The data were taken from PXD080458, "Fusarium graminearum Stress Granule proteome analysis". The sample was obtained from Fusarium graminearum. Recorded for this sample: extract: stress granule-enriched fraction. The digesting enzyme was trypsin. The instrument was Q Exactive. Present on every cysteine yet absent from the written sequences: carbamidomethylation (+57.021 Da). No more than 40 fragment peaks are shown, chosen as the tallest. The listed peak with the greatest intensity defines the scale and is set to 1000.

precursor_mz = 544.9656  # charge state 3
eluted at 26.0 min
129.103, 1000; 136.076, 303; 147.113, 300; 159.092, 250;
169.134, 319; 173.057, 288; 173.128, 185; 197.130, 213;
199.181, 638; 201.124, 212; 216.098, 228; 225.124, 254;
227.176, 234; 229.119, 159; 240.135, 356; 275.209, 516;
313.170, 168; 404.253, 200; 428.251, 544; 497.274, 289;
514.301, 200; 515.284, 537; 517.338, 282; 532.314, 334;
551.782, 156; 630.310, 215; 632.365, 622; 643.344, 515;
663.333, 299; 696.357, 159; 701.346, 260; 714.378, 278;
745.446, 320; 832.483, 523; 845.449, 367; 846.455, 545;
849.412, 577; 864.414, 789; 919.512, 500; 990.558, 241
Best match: KLDASQASSLDIEKK
Est. probability: 0.99
Chemical formula: C69H121N19O26
Calculated monoisotopic mass: 1631.8730 Da
Error: +1.2 ppm
Explained intensity: 54%
Backbone bonds with an ion: 12 of 14
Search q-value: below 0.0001
Protein match: Transaldolase (FUG_LOCUS55326, A0A4E9E673)
Protein positions: 353-367
Organism: Gibberella zeae
Residues whose order the peaks leave open: K1-L2, D3-A4
Interpreted peaks:
129.103	y1-18
147.113	y1
173.128	SL-28 internal
201.124	SL internal
216.098	SQ internal
229.119	LD internal
275.209	y2
313.170	b6-18^2
404.253	y3
428.251	b4
497.274	b5-18
515.284	b5
517.338	y4
632.365	y5
643.344	b6
696.357	y13^2
714.378	b7
745.446	y6
832.483	y7
919.512	y8
990.558	y9